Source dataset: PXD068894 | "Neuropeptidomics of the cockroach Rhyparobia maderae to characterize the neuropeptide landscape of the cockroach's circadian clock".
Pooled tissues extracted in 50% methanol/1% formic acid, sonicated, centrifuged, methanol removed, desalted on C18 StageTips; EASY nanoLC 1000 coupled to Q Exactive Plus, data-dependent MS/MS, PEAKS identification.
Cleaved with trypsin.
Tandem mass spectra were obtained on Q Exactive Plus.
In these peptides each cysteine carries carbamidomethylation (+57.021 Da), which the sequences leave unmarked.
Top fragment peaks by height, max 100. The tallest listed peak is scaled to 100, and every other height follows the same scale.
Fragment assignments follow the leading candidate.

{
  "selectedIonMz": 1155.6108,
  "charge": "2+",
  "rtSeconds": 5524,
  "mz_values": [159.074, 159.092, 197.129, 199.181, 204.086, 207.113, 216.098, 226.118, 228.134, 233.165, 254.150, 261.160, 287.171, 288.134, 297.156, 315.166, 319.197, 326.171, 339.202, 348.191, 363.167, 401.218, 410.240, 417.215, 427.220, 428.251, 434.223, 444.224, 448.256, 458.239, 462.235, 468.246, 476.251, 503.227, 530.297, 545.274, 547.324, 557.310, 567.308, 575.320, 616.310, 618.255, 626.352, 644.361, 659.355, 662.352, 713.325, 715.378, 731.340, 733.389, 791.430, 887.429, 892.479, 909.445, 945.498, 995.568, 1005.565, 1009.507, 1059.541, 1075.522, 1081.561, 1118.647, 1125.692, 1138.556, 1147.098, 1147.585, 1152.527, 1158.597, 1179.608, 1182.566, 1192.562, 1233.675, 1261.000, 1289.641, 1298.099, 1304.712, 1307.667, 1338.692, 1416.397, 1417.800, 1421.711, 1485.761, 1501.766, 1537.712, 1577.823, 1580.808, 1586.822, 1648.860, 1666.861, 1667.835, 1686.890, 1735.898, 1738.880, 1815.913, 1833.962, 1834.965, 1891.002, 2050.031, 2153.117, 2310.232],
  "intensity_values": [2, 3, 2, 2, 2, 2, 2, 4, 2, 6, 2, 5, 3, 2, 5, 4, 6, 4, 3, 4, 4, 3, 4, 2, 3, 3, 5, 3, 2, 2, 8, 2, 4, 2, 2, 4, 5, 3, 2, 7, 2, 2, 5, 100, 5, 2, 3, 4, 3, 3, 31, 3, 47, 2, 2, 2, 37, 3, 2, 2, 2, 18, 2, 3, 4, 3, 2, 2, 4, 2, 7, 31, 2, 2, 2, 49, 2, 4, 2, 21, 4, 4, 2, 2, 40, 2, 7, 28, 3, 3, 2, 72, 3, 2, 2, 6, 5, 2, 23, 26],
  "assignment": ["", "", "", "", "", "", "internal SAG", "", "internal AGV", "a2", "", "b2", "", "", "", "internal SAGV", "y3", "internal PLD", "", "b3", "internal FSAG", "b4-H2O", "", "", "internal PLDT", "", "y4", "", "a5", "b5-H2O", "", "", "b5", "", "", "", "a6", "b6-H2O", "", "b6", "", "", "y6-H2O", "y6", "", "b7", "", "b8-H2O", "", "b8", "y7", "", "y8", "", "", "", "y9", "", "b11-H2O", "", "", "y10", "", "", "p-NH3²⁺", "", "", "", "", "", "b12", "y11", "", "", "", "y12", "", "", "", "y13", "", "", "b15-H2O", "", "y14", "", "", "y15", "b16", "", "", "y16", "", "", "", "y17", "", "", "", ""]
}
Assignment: IFSAGVSACLADIITFPLDTAK - near certain, 99%
PTMs: only the fixed ones; Chemical formula: C105H168N24O32S; Explained intensity: 73%; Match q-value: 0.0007; Observed mass: 2309.207 Da; Residues whose order the peaks leave open: I1-F2, A4-G5, P17-L18, T20-K22